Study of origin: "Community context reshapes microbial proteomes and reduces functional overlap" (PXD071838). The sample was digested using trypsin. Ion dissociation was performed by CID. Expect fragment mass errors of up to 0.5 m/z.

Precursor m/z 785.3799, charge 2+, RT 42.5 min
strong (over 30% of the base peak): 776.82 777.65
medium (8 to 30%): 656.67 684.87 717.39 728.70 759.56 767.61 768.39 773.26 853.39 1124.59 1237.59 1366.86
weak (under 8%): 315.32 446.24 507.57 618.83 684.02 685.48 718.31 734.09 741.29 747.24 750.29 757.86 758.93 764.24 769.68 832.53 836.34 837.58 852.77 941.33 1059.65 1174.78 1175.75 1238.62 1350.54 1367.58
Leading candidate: NSGHDNLDSALLEGK
Estimated confidence: 0.99
Calculated mass: 1568.7431 Da; Error: +1.4 ppm; Share of listed intensity explained: 56%; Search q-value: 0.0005; Source protein: Beta-glucosidase (SAMN02745229_00733, A0A1M5U735); Position in protein: 742-756; Protein's organism: Butyrivibrio fibrisolvens; Precursor neutral mass: 1568.745 Da
Fragment ions:
- y3-H2O+, 315.32
- y4+, 446.24
- y12++, 656.67
- y13++, 684.87
- y7+, 717.39
- y7+ iso1, 718.31
- y14++, 728.70
- precursor-H2O++, 776.82
- y8+, 832.53
- b8-NH3+, 836.34
- b8+, 853.39
- y10+, 1059.65
- b11+, 1124.59
- y11+, 1174.78
- b12+, 1237.59
- b12+ iso1, 1238.62
- b13+, 1366.86